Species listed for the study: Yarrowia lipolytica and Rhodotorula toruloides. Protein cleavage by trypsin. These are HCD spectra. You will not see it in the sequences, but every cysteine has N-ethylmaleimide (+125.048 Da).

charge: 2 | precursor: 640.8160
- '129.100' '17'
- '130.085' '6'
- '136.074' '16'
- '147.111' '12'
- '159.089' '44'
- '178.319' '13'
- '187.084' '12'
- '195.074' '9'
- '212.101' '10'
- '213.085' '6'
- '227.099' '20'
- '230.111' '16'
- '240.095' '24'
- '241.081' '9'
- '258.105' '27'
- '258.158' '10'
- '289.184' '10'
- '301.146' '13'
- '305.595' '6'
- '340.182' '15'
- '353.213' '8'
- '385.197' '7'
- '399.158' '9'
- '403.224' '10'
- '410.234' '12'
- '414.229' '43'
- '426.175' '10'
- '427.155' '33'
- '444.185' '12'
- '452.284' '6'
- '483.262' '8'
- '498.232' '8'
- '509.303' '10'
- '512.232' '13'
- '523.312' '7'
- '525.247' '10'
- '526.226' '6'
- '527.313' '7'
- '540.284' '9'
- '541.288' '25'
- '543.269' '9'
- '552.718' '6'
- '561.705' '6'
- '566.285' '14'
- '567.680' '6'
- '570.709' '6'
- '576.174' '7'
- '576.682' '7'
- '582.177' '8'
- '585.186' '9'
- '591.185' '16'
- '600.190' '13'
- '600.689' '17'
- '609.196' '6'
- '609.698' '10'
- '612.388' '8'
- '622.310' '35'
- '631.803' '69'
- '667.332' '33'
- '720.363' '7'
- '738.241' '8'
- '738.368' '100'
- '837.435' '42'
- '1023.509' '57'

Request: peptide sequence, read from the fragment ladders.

A neutral mass of 1279.617 Da follows from the precursor at m/z 640.8160 with charge 2+.

The y-ion series, read from the C-terminus, with a start of 19.018 (water plus a proton):
y1 147.111: +128.093 = K
y3 289.184: +142.073 = a mass that would fit A + A
y4 403.224: +114.040 = N
y5 566.285: +163.061 = Y
y6 667.332: +101.047 = T
y7 738.368: +71.036 = A
y8 837.435: +99.067 = V
y9 1023.509: +186.074 = W
From the last y ion to the intact peptide (MH+): 257.12 = a gap that could be A + W, or E + Q

b series, read from the N-terminus, starting from a proton (1.007):
b2 258.105: +257.098 = a gap that could be A + W, or E + Q
b3 444.185: +186.080 = W

Sequence with mass gaps: [gap 257.098]WVATYN[gap 142.073]K.

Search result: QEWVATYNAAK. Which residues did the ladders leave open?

QE weighs 257.101, for the gap of 257.098.
AA weighs 142.074, for the gap of 142.073.
Peptide mass: 1279.620 Da (calculated).

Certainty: 99%
Interpreted peaks:
  129.10 y1-H2O
  130.09 y1-NH3
  136.07 Imm-Y
  147.11 y1
  159.09 Imm-W
  230.11 a2
  240.10 b2-H2O
  241.08 b2-NH3
  258.11 b2
  289.18 y3
  403.22 y4
  426.18 b3-H2O
  427.16 b3-NH3
  444.19 b3
  526.23 b4-NH3
  566.29 y5
  631.80 precursor-H2O 2+
  667.33 y6
  720.36 y7-H2O
  738.37 y7
  837.44 y8
  1023.51 y9